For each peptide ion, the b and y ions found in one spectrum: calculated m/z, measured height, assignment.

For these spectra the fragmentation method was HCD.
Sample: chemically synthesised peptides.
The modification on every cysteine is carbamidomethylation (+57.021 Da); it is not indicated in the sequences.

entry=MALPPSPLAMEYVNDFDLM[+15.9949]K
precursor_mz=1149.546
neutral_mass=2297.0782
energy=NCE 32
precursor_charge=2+
peak, m/z, rel_int, annotation
1, 147.113, 61, y(1)
2, 203.085, 235, b(2)
3, 294.148, 143, y(2)
4, 316.169, 82, b(3)
5, 407.232, 92, y(3)
6, 413.222, 61, b(4)
7, 522.259, 51, y(4)
8, 597.307, 51, b(6)
9, 669.328, 61, y(5)
10, 694.359, 82, b(7)
11, 784.355, 31, y(6)
12, 807.443, 20, b(8)
13, 851.397, 41, y(14)^2
14, 898.398, 71, y(7)
15, 943.439, 51, y(16)^2
16, 991.966, 999, y(17)^2
17, 997.466, 51, y(8)
18, 1009.521, 20, b(10)
19, 1048.508, 10, y(18)^2
20, 1160.529, 41, y(9)
21, 1289.572, 31, y(10)
22, 1420.612, 51, y(11)
23, 1491.649, 51, y(12)
24, 1604.734, 10, y(13)
25, 1701.786, 71, y(14)
26, 1788.818, 20, y(15)
27, 1885.871, 51, y(16)
28, 1982.924, 20, y(17)

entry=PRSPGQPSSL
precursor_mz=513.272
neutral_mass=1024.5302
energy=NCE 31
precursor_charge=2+
peak, m/z, rel_int, annotation
1, 132.102, 110, y(1)
2, 219.134, 210, y(2)
3, 254.161, 90, b(2)
4, 306.166, 40, y(3)
5, 312.167, 110, b(6)^2
6, 341.193, 40, b(3)
7, 360.693, 80, b(7)^2
8, 403.219, 250, y(4)
9, 404.209, 70, b(8)^2
10, 447.725, 40, b(9)^2
11, 495.267, 60, b(5)
12, 623.326, 999, b(6)
13, 807.411, 70, b(8)
14, 894.443, 40, b(9)

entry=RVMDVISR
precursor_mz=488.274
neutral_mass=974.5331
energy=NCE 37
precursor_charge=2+
peak, m/z, rel_int, annotation
1, 175.119, 579, y(1)
2, 256.177, 20, b(2)
3, 262.151, 90, y(2)
4, 375.235, 60, y(3)
5, 387.217, 60, b(3)
6, 474.303, 749, y(4)
7, 502.244, 999, b(4)
8, 589.330, 120, y(5)
9, 601.313, 569, b(5)
10, 714.397, 190, b(6)
11, 720.371, 310, y(6)
12, 801.429, 110, b(7)
13, 819.439, 320, y(7)

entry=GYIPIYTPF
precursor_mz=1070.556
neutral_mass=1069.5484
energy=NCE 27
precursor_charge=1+
peak, m/z, rel_int, annotation
1, 166.086, 20, y(1)
2, 221.092, 120, b(2)
3, 263.139, 999, y(2)
4, 334.176, 260, b(3)
5, 364.187, 460, y(3)
6, 431.229, 529, b(4)
7, 527.250, 70, y(4)
8, 544.313, 190, b(5)
9, 707.376, 270, b(6)
10, 737.387, 959, y(6)
11, 808.424, 659, b(7)
12, 850.471, 70, y(7)
13, 905.477, 20, b(8)

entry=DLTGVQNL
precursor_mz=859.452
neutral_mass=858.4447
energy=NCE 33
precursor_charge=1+
peak, m/z, rel_int, annotation
1, 132.102, 268, y(1)
2, 229.118, 660, b(2)
3, 246.145, 232, y(2)
4, 330.166, 410, b(3)
5, 374.203, 571, y(3)
6, 387.187, 999, b(4)
7, 486.256, 820, b(5)
8, 614.314, 232, b(6)
9, 631.341, 107, y(6)
10, 728.357, 71, b(7)

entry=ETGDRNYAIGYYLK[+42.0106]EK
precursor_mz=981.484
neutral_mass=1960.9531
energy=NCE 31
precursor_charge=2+
peak, m/z, rel_int, annotation
1, 147.113, 270, y(1)
2, 276.155, 400, y(2)
3, 446.261, 999, y(3)
4, 539.252, 60, b(10)^2
5, 559.247, 90, b(5)
6, 559.345, 390, y(4)
7, 620.783, 60, b(11)^2
8, 673.290, 50, b(6)
9, 702.315, 20, b(12)^2
10, 722.408, 320, y(5)
11, 780.414, 150, y(12)^2
12, 836.353, 110, b(7)
13, 885.472, 80, y(6)
14, 907.390, 320, b(8)
15, 916.963, 110, y(15)^2
16, 942.493, 410, y(7)
17, 1020.474, 420, b(9)
18, 1055.577, 100, y(8)
19, 1077.496, 330, b(10)
20, 1126.614, 100, y(9)
21, 1240.559, 400, b(11)
22, 1403.623, 340, b(12)
23, 1516.707, 380, b(13)
24, 1686.812, 160, b(14)
25, 1815.855, 50, b(15)

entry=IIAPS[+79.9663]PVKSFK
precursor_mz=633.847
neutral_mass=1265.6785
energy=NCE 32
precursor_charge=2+
peak, m/z, rel_int, annotation
1, 147.113, 120, y(1)
2, 227.175, 999, b(2)
3, 294.181, 70, y(2)
4, 298.213, 220, b(3)
5, 353.218, 20, y(6)^2
6, 381.213, 100, y(3)
7, 485.244, 240, y(8)^2
8, 509.308, 190, y(4)
9, 520.762, 140, y(9)^2
10, 577.305, 20, y(10)^2
11, 969.481, 300, y(8)
12, 1040.518, 180, y(9)